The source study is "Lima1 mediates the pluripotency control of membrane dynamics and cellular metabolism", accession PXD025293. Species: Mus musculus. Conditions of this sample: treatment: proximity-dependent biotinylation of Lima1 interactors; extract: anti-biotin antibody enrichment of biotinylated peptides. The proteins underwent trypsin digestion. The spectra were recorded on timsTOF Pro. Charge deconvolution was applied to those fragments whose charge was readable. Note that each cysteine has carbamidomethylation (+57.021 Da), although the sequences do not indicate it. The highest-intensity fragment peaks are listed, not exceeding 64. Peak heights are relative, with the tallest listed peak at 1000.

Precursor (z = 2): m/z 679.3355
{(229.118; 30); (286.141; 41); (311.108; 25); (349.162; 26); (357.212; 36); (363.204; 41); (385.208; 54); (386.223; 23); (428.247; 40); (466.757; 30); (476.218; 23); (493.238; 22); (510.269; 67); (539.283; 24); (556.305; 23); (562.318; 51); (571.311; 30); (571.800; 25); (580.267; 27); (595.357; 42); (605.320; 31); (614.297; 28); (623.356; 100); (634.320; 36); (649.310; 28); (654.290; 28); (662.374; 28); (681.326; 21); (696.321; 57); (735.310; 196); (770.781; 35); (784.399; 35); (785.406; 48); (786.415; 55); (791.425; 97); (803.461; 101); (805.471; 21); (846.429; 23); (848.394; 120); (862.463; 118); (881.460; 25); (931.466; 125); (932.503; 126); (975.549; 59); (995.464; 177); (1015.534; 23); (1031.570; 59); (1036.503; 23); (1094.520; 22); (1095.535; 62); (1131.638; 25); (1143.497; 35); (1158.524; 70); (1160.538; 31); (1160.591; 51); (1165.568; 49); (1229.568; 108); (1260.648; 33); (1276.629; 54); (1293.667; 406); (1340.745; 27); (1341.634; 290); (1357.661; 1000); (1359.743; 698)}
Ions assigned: {"prec+": 1357.661, "y5+": 735.310, "y7+": 995.464, "y7-CH4SO+": 931.466, "y6+": 848.394, "y9+": 1229.568, "b5+": 623.356, "y8+": 1158.524, "b4+": 510.269, "b6+": 786.415, "y9-CH4SO+": 1165.568, "a5+": 595.357, "b3+": 363.204, "y6-CH4SO+": 784.399, "b4-NH3+": 493.238}
Call: KAYFLYM(+15.99)YSR
Chance of being right: 99%
Modified residues: oxidation on M7
Calculated mass: 1356.6536 Da
Error: +2.1 ppm
Share of listed intensity explained: 40%
Bond coverage: 6 of 9
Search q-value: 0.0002
Taxon: Mus musculus